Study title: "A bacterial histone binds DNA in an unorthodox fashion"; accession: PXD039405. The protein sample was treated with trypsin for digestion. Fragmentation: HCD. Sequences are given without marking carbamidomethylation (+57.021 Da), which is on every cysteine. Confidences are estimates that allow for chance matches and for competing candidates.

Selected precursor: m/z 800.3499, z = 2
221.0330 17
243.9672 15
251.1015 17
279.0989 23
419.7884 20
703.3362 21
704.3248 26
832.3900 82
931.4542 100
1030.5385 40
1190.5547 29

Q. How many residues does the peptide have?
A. Residue count: 13.

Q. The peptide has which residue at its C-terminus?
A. R, arginine.

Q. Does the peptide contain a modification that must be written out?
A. No, there is none to report.

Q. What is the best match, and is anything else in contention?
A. YDMCVVQTQNEGR, confident

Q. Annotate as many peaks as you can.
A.
m/z 931.45: y8
m/z 832.39: y7
m/z 1030.54: y9
m/z 1190.55: y10
m/z 704.32: y6
m/z 279.10: b2
m/z 251.10: a2

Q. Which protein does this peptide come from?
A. Uncharacterized protein (B9G79_15745, A0A1Z3NBU3, Bdellovibrio bacteriovorus), residues 53 to 65.